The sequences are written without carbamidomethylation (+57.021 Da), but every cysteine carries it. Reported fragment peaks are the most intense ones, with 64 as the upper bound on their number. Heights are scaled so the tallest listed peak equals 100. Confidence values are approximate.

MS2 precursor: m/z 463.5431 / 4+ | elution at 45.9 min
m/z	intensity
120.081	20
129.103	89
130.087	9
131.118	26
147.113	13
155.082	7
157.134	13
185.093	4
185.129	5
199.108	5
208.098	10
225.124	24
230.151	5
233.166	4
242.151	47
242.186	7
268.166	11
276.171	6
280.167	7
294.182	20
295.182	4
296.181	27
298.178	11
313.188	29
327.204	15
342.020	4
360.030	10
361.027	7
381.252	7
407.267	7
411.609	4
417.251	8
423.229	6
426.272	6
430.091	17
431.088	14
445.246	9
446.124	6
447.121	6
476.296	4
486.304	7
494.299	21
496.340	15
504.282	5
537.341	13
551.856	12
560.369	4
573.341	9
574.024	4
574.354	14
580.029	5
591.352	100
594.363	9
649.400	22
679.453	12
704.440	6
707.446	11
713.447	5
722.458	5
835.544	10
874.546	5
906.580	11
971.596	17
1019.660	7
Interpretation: LQALKPTKPGLLPSLFK (confident)
Molecular formula: C89H151N21O21 | Calculated mass: 1850.1393 Da | Precursor mass error: +2.1 ppm | Matched intensity: 72% | Bonds covered: 13 of 16 | Species: Homo sapiens | Neutral mass: 1850.143 Da
Assignments: 147.11 -> y1; 294.18 -> y2; 407.27 -> y3; 494.30 -> y4; 591.35 -> y5; 296.18 -> y5++; 704.44 -> y6; 874.55 -> y8; 971.60 -> y9; 486.30 -> y9++; 649.40 -> y12++; 713.45 -> y13++; 537.34 -> y15+++; 580.03 -> y16+++; 242.15 -> b2; 313.19 -> b3; 426.27 -> b4; 129.10 -> y1-H2O; 130.09 -> y1-NH3; 276.17 -> y2-H2O; 573.34 -> y5-H2O; 225.12 -> b2-NH3; 155.08 -> int PG; 157.13 -> int AL-CO; 185.09 -> int PS; 185.13 -> int AL; 199.11 -> int PT; 230.15 -> int TK; 242.19 -> int LK; 268.17 -> int PGL; 280.17 -> int LPS-H2O; 298.18 -> int LPS; 327.20 -> int KPT; 381.25 -> int PGLL; 445.25 -> int PSLF; 594.36 -> int PTKPGL; 120.08 -> imm F

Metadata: The sample was obtained from Homo sapiens. The fragmentation method was HCD.